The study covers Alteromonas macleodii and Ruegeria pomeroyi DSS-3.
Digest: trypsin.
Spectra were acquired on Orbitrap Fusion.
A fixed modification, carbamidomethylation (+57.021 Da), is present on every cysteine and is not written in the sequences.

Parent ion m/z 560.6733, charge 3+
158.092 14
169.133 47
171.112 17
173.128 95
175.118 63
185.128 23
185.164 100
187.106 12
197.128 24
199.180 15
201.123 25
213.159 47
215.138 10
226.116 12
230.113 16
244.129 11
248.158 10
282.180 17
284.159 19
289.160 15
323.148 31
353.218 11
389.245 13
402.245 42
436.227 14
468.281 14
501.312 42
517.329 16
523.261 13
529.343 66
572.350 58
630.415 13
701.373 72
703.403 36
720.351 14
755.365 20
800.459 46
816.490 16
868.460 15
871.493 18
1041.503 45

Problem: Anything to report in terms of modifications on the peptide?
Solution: No, nothing to report.

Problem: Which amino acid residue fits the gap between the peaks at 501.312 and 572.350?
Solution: The interval measures 71.038 and matches alanine (A), residue mass 71.037.

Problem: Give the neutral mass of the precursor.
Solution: Multiplying (m/z − 1.00728) by 3 gives a neutral mass of 1678.998 Da.

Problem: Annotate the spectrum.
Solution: 175.12 is y1 | 289.16 is y2 | 402.25 is y3 | 501.31 is y4 | 572.35 is y5 | 800.46 is y7 | 871.49 is y8 | 213.16 is b2 | 158.09 is y1-NH3 | 282.18 is b3-H2O | 185.16 is a2 | 284.16 is internal PVS | 468.28 is internal PVSLA

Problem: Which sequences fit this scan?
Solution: LVSIPVSLAVEAVLNR
Chance of being right: 0.99

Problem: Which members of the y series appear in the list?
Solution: y1, y2, y3, y4, y5, y7 and y8.

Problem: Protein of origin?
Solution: Saccharopine dehydrogenase, putative (SPO3309, Q5LNA3, Ruegeria pomeroyi), residues 328 to 343.

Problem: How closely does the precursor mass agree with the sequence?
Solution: theoretical_mz=560.6733; error=-0.1 ppm.

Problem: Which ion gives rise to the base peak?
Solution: That peak, m/z 185.164, is a2: the first 2 residues (LV), charge 1+, minus CO.